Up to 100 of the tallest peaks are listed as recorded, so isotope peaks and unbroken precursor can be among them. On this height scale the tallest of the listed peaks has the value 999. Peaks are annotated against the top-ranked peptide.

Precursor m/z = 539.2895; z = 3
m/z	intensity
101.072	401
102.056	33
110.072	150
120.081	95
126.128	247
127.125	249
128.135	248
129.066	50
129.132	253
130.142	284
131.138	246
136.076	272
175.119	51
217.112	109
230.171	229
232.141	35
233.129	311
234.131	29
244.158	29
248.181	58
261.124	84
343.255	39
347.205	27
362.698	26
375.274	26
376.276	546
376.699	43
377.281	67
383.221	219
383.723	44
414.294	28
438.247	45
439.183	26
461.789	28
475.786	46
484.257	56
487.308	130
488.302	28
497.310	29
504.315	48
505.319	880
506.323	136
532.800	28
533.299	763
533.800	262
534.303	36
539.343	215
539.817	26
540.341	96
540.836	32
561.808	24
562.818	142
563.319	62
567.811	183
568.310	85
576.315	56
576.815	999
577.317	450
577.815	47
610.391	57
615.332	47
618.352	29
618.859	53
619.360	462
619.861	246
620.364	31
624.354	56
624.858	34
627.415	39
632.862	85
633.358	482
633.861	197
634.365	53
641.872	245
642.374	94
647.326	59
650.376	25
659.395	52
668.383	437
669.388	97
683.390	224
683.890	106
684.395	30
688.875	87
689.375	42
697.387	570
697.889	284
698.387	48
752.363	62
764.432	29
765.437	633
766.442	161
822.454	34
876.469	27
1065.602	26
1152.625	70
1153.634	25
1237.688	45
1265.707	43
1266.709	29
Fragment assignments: 175.119: y_1, 347.205: y_3, 484.257: y_4, 647.326: y_5, 414.294: b_2, 659.395: b_5, 822.454: b_6, 110.072: Imm-H, 120.081: Imm-F, 136.076: Imm-Y, 230.171: cleaved tag, 126.128: reporter, 127.125: reporter, 128.135: reporter, 129.132: reporter, 130.142: reporter, 131.138: reporter
First choice: (tmt)-AITSGYFYHTAR [fairly high, 90%]
PTMs: a TMT 6/10/11-plex tag on the N-terminus | Elemental formula: C72[13C]4H111N18[15N]O20 | Precursor mass error: +6.8 ppm | Backbone bonds with an ion: 7 of 11 | Taxon: Rattus norvegicus | Order not shown by the fragments: A1-I2, T3-G5, T10-A11

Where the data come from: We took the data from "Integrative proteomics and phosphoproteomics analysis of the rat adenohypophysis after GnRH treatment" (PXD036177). Source organism: Rattus norvegicus. Experimental condition: material: adenohypophysis; multiplexed conditions: negative control and GnRH (gonadorelin) treated. Peptides were generated by digestion with trypsin. Fragmentation by HCD; spectra measured on Q Exactive HF.